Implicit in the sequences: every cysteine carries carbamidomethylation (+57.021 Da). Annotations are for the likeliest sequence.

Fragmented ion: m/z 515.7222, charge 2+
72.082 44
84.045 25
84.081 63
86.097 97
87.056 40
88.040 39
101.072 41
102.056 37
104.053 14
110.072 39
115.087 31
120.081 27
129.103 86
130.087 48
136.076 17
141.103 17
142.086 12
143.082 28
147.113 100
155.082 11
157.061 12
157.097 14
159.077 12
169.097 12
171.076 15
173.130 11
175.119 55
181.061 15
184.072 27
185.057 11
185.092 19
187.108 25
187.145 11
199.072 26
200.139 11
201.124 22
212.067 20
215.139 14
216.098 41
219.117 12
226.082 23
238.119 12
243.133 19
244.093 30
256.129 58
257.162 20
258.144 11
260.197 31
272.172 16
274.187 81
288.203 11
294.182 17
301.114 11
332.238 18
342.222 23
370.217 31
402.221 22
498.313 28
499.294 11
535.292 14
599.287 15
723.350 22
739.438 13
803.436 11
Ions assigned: 147.113 y1+ +K; 294.182 y2+ +F; 599.287 y5+ +SAM(+15.99); 244.093 b2+ +NE; 301.114 b3+ +G; 129.103 y1-H2O+; 130.087 y1-NH3+; 535.292 y5-CH4SO+; 723.350 y7-CH4SO+; 226.082 b2-H2O+; 87.056 a1+; 216.098 a2+; 84.045 imm E-H2O; 84.081 imm K-NH3; 102.056 imm E; 104.053 imm M; 120.081 imm F
Peptide: NEGMSAM(+15.99)FK, strong
Modifications: oxidation on M7
Formula: C42H67N11O15S2
Calculated mass: 1029.4260 Da
Precursor mass error: +3.8 ppm
Matched intensity: 35%
Bond coverage: 5 of 8
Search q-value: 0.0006
Residues the ladder does not order: N1-E2, S5-M7

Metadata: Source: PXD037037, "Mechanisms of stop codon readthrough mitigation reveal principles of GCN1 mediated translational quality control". Species in the dataset: Caenorhabditis elegans and Homo sapiens. Worm lysates were used for GFP-Trap or UV-crosslinked biotinylated-probe mRNA pull-down. Bound proteins were digested on-bead with the iST kit (trypsin) and measured label-free on a Q Exactive HF. Enzymatic digestion was performed using trypsin. The mass spectrometer used was Q Exactive HF, with HCD as the fragmentation method.